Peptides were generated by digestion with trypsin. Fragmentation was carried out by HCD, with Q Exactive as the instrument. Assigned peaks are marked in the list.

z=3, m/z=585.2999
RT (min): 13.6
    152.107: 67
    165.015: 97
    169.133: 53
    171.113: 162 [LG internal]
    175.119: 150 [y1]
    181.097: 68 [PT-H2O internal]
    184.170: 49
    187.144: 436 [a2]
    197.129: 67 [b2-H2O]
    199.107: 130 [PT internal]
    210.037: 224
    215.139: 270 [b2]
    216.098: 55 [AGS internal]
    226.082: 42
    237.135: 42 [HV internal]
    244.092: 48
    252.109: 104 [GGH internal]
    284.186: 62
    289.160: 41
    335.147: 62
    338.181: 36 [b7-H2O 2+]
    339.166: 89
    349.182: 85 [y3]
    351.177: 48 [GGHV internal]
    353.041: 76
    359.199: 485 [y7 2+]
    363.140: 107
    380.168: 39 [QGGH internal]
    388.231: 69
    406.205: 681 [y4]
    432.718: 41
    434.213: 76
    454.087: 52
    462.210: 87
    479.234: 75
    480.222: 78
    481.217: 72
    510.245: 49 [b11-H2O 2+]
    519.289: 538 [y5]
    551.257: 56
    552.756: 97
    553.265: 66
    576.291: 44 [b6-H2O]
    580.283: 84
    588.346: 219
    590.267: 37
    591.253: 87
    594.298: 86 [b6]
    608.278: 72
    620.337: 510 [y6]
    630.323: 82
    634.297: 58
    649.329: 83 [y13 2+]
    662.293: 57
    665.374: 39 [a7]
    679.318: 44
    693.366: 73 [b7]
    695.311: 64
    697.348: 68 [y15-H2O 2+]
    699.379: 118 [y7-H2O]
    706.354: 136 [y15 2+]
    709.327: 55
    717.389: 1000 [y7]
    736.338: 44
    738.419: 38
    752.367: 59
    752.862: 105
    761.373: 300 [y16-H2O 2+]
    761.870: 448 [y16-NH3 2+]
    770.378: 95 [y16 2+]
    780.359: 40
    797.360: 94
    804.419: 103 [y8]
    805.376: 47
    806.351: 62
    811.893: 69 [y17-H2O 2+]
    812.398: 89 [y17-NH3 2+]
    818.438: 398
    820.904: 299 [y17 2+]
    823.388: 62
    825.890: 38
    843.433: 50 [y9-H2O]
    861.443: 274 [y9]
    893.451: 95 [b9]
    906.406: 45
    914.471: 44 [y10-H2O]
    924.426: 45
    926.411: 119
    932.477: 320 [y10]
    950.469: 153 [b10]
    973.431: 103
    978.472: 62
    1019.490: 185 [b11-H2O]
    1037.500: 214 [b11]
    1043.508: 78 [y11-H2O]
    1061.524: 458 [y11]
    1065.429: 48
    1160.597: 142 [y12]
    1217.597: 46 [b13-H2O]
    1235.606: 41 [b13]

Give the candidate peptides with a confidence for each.
LTQGGHVEAGSPTLGSSR - 0.99

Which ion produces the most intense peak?
m/z 717.389: y7, the last 7 residues (PTLGSSR), charge 1+.

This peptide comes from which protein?
Golgi SNAP receptor complex member 1 (LOC104239996, A0A1U7Y2S5, Nicotiana sylvestris), residues 44 to 61 (other genes whose proteins hold it: 1).

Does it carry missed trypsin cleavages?
The peptide contains none.